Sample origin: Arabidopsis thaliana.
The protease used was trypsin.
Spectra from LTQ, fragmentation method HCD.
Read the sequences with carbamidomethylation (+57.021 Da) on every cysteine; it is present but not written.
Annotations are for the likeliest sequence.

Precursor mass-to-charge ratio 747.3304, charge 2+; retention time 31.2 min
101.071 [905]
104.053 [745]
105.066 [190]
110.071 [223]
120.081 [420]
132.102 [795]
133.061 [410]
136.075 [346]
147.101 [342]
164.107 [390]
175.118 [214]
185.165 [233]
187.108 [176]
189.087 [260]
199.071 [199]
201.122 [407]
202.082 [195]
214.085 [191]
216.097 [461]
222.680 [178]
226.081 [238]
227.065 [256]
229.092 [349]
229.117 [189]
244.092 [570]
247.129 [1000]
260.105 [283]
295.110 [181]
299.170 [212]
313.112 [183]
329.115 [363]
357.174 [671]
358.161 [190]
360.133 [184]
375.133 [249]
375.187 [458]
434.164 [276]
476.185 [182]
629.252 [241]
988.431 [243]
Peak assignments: 132.10 -> y1 | 247.13 -> y2 | 375.19 -> y3 | 189.09 -> b2 | 988.43 -> b9 | 229.12 -> y2-H2O | 357.17 -> y3-H2O | 358.16 -> y3-NH3 | 629.25 -> b6-H2O | 360.13 -> internal NNM | 375.13 -> internal MQD | 101.07 -> Q immonium | 104.05 -> M immonium
Ranking:
* TSQNSELNNMQDL 0.90
PTMs: none | Chemical formula: C58H96N18O26S | Calculated mass: 1492.6464 Da | Share of listed intensity explained: 44% | Cleavages seen: 5 of 12 | Taxon: Homo sapiens | Measured neutral mass: 1492.646 Da | Termini: one end was not made by the enzyme